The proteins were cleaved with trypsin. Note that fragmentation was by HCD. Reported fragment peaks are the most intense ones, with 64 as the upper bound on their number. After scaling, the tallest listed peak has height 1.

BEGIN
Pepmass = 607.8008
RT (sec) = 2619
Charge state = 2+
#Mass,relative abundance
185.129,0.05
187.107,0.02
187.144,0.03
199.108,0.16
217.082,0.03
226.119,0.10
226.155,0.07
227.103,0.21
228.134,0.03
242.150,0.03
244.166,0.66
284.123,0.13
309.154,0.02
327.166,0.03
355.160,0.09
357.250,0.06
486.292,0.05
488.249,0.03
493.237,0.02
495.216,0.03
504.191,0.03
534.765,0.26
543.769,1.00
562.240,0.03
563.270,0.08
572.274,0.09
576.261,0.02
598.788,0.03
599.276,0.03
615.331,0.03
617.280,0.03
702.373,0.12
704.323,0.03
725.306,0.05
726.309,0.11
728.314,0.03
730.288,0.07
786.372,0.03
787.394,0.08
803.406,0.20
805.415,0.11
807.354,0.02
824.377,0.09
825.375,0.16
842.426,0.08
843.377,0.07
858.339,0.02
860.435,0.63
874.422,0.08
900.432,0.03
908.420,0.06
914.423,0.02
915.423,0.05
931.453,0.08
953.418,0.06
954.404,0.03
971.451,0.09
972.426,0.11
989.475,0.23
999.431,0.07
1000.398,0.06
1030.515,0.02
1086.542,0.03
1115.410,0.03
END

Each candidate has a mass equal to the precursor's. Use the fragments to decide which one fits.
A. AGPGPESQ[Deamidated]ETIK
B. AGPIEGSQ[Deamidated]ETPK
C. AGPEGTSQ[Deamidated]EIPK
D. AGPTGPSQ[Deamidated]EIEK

Answer: C (AGPEGTSQ[Deamidated]EIPK).

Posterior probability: 99%
Fragment ions: 199.108 int. PE-28, 217.082 int. SQ[Deamidated], 226.119 b_3, 226.155 y_2-18, 227.103 int. PE, 244.166 y_2, 284.123 int. GPE, 327.166 a_4, 355.160 b_4, 357.250 y_3, 486.292 y_4, 495.216 b_6-18, 534.765 y_10-18(2+), 543.769 y_10(2+), 563.270 y_11-18(2+), 572.274 y_11(2+), 598.788 precursor-18(2+), 599.276 precursor-17(2+), 615.331 y_5, 702.373 y_6, 786.372 y_7-17, 803.406 y_7, 842.426 y_8-18, 858.339 b_9, 860.435 y_8, 953.418 b_10-18, 954.404 b_10-17, 971.451 y_9-18, 989.475 y_9, 1086.542 y_10